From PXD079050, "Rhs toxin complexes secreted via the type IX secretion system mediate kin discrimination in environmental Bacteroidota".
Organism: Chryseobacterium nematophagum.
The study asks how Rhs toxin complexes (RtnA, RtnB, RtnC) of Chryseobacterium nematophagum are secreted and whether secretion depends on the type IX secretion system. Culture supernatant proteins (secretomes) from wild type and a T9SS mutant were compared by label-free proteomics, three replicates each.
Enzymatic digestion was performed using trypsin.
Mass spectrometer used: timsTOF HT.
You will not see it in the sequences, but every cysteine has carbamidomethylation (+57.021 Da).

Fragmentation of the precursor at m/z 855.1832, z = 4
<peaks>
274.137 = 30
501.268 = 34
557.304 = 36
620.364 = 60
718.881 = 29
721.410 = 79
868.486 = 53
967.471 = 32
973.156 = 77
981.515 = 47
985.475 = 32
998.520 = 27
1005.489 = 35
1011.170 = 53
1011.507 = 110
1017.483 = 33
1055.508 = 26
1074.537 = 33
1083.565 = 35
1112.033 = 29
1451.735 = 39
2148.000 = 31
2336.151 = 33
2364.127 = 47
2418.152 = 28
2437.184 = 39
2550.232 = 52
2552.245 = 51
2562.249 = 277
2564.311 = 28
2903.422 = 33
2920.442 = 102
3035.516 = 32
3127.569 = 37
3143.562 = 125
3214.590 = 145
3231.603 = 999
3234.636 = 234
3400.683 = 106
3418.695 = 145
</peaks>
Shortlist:
1. SVSLNPVNFDKTFSFDHQTGITNFTSSVSLK (confidence 0.90)
PTMs: none | Theoretical neutral mass: 3416.6888 Da | Error: +4.3 ppm | Matched intensity: 53% | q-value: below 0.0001 | Species: Chryseobacterium nematophagum | Observed mass: 3416.704 Da | Order not shown by the fragments: S1-V2, P6-I21, T22-N23, S26-K31
Labelled peaks: 3231.603 = y(29), 3214.590 = y(29)-NH3, 1011.507 = y(27)+++ 13C, 721.410 = y(7), 973.156 = y(26)+++, 620.364 = y(6), 1011.170 = y(27)+++, 868.486 = y(8), 2550.232 = b(23), 3127.569 = y(28)-NH3, 1083.565 = y(10), 501.268 = b(5), 2148.000 = b(19)-NH3, 274.137 = b(3), 2418.152 = b(22)-H2O, 1055.508 = b(10)-H2O